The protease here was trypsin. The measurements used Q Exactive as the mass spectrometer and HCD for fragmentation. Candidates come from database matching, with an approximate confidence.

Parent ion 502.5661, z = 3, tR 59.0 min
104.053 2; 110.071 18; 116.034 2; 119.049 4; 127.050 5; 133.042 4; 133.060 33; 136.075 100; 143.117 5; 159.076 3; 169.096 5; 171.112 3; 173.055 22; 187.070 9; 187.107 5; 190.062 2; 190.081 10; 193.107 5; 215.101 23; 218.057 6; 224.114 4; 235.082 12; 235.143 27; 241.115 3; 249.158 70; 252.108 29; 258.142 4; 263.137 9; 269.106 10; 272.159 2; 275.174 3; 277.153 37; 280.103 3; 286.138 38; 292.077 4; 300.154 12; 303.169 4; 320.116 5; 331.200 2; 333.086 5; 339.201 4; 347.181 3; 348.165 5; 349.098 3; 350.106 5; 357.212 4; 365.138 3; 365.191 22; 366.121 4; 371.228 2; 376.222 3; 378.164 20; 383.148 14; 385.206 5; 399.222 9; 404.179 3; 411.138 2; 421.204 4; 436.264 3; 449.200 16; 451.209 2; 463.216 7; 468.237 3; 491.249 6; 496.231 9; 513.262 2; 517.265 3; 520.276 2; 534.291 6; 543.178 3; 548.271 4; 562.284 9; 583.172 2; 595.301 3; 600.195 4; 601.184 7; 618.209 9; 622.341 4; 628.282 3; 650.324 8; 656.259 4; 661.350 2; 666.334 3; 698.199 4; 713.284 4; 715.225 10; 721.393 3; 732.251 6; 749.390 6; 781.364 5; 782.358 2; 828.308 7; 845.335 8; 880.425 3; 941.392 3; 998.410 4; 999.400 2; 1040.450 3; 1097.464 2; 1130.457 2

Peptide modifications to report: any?
Yes, report carbamidomethylation on C11.

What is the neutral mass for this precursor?
The value is 1504.676 Da, the product of (m/z − 1.00728) and 3.

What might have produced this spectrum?
IYVDAVINHMC(cam)GN (confidence 99%)

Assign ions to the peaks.
* 104.053 = imm M
* 110.071 = imm H
* 116.034 = y1-NH3
* 133.042 = imm C(cam)
* 133.060 = y1
* 136.075 = imm Y
* 143.117 = int(AV-CO)
* 159.076 = int(DA-CO)
* 171.112 = int(AV)
* 173.055 = y2-NH3
* 187.070 = int(DA)
* 187.107 = int(VD-CO)
* 190.062 = int(C(cam)G-CO)
* 190.081 = y2
* 215.101 = int(VD)
* 218.057 = int(C(cam)G)
* 224.114 = int(NH-CO)
* 235.143 = int(YV-CO)
* 249.158 = a2
* 252.108 = int(NH)
* 263.137 = int(YV)
* 269.106 = int(HM)
* 277.153 = b2
* 286.138 = int(VDA)
* 292.077 = int(MC(cam))
* 333.086 = y3-NH3
* 349.098 = int(MC(cam)G)
* 365.191 = int(INH)
* 376.222 = b3
* 378.164 = int(YVD)
* 383.148 = int(NHM)
* 385.206 = int(VDAV)
* 399.222 = int(DAVI)
* 449.200 = int(YVDA)
* 491.249 = b4
* 496.231 = int(INHM)
* 534.291 = a5
* 543.178 = int(NHMC(cam))
* 562.284 = b5
* 601.184 = y5-NH3
* 618.209 = y5
* 661.350 = b6
* 715.225 = y6-NH3
* 732.251 = y6
* 828.308 = y7-NH3
* 845.335 = y7
* 998.410 = y9-NH3
* 1130.457 = y10

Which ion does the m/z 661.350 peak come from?
m/z 661.350 is b6: the first 6 residues (IYVDAV), charge 1+.